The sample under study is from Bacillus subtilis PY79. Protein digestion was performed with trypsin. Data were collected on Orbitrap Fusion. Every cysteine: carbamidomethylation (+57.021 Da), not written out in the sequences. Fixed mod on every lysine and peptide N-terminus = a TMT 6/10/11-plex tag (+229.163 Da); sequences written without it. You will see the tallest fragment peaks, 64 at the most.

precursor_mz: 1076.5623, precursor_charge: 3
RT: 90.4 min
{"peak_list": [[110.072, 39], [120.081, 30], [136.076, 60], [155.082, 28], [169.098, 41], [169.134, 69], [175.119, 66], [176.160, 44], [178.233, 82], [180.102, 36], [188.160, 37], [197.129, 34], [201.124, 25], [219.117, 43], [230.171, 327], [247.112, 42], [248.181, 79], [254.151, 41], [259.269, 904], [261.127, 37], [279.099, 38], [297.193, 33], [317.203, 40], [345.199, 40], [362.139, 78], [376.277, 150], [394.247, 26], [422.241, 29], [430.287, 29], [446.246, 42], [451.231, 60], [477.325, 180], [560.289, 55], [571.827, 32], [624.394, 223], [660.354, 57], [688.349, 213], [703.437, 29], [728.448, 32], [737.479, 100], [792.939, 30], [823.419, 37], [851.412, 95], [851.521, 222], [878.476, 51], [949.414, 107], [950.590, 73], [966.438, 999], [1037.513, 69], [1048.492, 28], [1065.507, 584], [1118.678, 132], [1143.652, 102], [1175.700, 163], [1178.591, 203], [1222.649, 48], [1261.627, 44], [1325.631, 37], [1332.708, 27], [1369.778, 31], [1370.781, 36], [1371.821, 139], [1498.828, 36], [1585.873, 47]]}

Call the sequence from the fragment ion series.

With a charge of 3+, the precursor at m/z 1076.5623 amounts to 3226.665 Da as a neutral molecule.

The y ions, taken from the C-terminus, build up from water plus a proton (19.018):
y1 376.277: +357.259 = K(+229.16)
y2 477.325: +101.048 = T
y3 624.394: +147.069 = F
y4 737.479: +113.085 = L/I
y5 851.521: +114.042 = N
y6 950.590: +99.069 = V
y8 1118.678: +168.088 = a gap, perhaps A + P
y9 1175.700: +57.022 = G
y11 1371.821: +196.121 = a gap, perhaps P + V
Intact peptide (MH+) less the final y ion: 1855.85 = a gap, not read here

We read the b series from the N-terminus, starting from a proton (1.007):
b1 317.203: +316.196 = S with the terminal +229.16
b2 446.246: +129.043 = E
b3 560.289: +114.043 = N
b4 688.349: +128.060 = Q
b5 851.412: +163.063 = Y
b6 966.438: +115.026 = D
b7 1065.507: +99.069 = V
b8 1178.591: +113.084 = L/I
b9 1325.631: +147.040 = M(+15.99)

Across the two ladders, b 1325.631 to the complement of y 1371.821: 531.23 = a gap, not read here

Partial sequence: SENQYDVLM(+15.99)<531.23><196.121>G<168.088>VNLFTK. L stands for leucine or isoleucine, which have the same mass.

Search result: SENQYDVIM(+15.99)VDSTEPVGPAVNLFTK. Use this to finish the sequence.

531.23 = VDSTE (calculated 531.218)
196.121 = PV (calculated 196.121)
168.088 = PA (calculated 168.090)
Its calculated mass is 3226.647 Da, and the precursor gives 3226.665.

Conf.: 90%
Labelled peaks: 120.08 -> imm. F | 136.08 -> imm. Y | 155.08 -> internal GP | 169.10 -> internal PA | 169.13 -> internal PV-CO | 197.13 -> internal PV | 219.12 -> internal M(+15.99)V-CO | 230.17 -> intact tag | 247.11 -> internal M(+15.99)V | 254.15 -> internal PVG | 261.13 -> internal IM(+15.99) | 279.10 -> internal YD | 317.20 -> b1 | 362.14 -> internal M(+15.99)VD | 376.28 -> y1 | 422.24 -> internal PVGPA | 446.25 -> b2 | 477.33 -> y2 | 560.29 -> b3 | 624.39 -> y3 | 660.35 -> a4 | 688.35 -> b4 | 737.48 -> y4 | 823.42 -> a5 | 851.41 -> b5 | 851.52 -> y5 | 949.41 -> b6-NH3 | 950.59 -> y6 | 966.44 -> b6 | 1037.51 -> a7 | 1065.51 -> b7 | 1118.68 -> y8 | 1175.70 -> y9 | 1178.59 -> b8 | 1261.63 -> b9-CH4SO | 1325.63 -> b9 | 1371.82 -> y11